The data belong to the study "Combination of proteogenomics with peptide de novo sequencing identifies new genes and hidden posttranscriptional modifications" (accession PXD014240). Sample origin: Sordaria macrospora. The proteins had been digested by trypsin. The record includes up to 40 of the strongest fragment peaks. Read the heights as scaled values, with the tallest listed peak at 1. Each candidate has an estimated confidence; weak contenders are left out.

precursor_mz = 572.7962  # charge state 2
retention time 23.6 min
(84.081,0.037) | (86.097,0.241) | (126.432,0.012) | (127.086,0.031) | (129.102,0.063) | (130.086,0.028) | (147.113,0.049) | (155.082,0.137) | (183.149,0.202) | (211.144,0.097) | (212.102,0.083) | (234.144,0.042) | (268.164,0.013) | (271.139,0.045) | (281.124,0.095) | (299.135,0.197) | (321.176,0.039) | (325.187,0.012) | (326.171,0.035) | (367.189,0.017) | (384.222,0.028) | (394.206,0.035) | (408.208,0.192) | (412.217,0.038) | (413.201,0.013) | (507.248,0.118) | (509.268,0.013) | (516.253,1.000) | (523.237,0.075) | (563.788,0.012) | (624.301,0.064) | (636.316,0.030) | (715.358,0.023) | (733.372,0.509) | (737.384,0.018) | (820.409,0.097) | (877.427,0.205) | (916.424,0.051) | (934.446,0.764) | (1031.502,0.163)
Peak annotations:
- 84.081: immonium K-NH3
- 86.097: immonium L/I
- 127.086: internal PG-CO
- 129.102: y1-H2O
- 130.086: y1-NH3
- 147.113: y1
- 155.082: internal PG
- 183.149: a2
- 211.144: b2
- 212.102: internal PGG
- 234.144: y2
- 268.164: b3
- 299.135: internal PGGS
- 321.176: y3
- 325.187: b4
- 326.171: internal PLD
- 367.189: y7^2
- 384.222: a5
- 394.206: b5-H2O
- 408.208: y4
- 412.217: b5
- 413.201: internal SPLD
- 507.248: y11-H2O^2
- 509.268: b6
- 516.253: y11^2
- 523.237: y5
- 563.788: prec-H2O^2
- 636.316: y6
- 715.358: y7-H2O
- 733.372: y7
- 737.384: b8
- 820.409: y8
- 877.427: y9
- 916.424: y10-H2O
- 934.446: y10
- 1031.502: y11
Likeliest peptide: LPGGSPLDSSSK (0.99)
Modified residues: none; Share of listed intensity explained: 96%; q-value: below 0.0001; Observed mass: 1143.578 Da